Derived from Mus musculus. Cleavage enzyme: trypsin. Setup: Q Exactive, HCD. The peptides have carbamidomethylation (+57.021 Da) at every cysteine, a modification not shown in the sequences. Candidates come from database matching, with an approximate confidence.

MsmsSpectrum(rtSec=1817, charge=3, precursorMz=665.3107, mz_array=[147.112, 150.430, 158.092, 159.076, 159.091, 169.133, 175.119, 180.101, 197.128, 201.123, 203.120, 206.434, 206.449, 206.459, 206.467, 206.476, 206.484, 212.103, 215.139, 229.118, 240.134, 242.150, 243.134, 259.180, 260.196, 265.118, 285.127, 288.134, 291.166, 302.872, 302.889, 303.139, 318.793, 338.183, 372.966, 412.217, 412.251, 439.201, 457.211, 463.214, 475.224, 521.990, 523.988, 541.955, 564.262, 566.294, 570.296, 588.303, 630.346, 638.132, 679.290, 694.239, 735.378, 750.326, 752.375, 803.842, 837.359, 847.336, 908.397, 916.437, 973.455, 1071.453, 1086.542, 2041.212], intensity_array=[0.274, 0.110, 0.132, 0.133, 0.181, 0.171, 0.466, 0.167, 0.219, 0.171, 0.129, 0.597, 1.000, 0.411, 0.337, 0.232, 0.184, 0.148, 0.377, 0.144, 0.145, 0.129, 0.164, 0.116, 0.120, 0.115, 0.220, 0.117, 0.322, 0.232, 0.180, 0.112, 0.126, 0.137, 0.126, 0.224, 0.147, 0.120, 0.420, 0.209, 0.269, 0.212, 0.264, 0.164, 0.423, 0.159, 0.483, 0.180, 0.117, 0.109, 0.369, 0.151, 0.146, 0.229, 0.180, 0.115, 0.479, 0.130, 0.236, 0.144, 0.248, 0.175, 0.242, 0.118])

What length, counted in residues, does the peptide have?
Number of residues: 19.

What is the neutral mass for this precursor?
1992.910 Da, from (m/z − 1.00728) × 3.

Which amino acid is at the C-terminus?
Lysine (K).

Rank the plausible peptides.
(+42.01)-LM(+15.99)ATLFSTYASADTGDSGK (good, 85%); else other (speculative, 15%)

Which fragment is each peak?
y1	147.112
b2-H2O	285.127
y3	291.166
b2	303.139
b4-H2O	457.211
y5	463.214
b4	475.224
y6	564.262
b5-H2O	570.296
b5	588.303
y7	679.290
b6	735.378
y8	750.326
y9	837.359
y10	908.397
y11	1071.453

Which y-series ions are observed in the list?
y1, y3, y5, y6, y7, y8, y9, y10 and y11.

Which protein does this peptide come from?
Myosin-6 (Myh6, Q02566), residues 617 to 635.